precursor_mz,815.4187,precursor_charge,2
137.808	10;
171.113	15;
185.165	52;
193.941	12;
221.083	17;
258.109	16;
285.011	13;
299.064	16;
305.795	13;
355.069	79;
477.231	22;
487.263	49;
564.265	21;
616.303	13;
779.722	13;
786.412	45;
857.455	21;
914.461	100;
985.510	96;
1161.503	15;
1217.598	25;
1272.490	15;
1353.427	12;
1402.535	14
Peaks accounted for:
y4	487.26
y5 +E	616.30
y7 +GL	786.41
y8 +A	857.46
y10 +AG	985.51
y12 +TM	1217.60
b2 +AV	171.11
Top hit: AVLETMAGAGLEPTNR (0.99)
PTMs: none | Share of listed intensity explained: 37% | Cleavages seen: 7 of 15 | Protein: Leucine-rich PPR motif-containing protein, mitochondrial (LOC113497831, A0A7E5VYJ3) | Protein's organism: Trichoplusia ni | Measured neutral mass: 1628.823 Da | Residues the ladder does not order: A1-V2, L3-E4, T5-M6, A7-G8, G10-L11, P13-R16

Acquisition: Species listed for the study: Spodoptera frugiperda and Trichoplusia ni. Conditions of this sample: strain: High Five; material: cells; extract: tryptic peptides, high pH reversed-phase prefractionated; method: MaxQuant Andromeda peak list, HCD FTMS. Digestion of the proteins employed trypsin. The software merged each recognised isotope cluster into one peak at charge 1.